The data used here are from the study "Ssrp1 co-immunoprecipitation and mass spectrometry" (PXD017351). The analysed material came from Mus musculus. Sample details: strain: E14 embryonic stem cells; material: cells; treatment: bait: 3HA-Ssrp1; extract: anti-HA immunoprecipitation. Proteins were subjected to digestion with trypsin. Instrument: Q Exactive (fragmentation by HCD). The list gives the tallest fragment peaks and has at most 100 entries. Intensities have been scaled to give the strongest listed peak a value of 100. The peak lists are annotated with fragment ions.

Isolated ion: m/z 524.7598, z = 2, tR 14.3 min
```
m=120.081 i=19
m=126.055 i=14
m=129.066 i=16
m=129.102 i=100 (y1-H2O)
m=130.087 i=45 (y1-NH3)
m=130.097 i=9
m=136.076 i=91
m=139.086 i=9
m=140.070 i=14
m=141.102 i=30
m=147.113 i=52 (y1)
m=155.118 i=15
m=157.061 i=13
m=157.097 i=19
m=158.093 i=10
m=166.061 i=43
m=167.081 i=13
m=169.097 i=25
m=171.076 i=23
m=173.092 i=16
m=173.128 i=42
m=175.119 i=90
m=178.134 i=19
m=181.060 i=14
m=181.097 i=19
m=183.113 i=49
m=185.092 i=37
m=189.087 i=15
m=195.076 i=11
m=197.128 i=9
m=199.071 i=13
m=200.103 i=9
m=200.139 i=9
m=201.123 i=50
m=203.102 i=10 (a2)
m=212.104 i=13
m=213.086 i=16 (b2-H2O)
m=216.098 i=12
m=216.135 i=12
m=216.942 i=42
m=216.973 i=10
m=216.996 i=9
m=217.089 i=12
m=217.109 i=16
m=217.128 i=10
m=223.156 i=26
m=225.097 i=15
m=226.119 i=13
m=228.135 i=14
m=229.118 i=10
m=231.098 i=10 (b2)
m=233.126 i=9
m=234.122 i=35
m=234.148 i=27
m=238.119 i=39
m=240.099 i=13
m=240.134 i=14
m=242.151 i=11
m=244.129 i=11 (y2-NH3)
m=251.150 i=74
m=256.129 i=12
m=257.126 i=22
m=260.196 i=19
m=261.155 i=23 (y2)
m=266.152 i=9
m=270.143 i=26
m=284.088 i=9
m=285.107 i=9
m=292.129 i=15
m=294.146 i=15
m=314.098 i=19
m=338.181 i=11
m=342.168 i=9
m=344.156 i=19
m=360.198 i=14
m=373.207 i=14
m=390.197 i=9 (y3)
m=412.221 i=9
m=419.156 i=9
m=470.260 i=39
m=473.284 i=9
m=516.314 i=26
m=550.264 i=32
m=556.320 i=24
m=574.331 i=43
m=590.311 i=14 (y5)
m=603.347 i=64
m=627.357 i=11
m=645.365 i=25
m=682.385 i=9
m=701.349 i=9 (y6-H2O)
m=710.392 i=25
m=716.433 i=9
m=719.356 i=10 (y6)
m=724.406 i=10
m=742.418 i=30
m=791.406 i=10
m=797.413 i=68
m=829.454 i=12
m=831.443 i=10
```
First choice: ETVESLENK (fairly confident)
Error: -3.2 ppm
Share of listed intensity explained: 14%
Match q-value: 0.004
Neutral mass: 1047.505 Da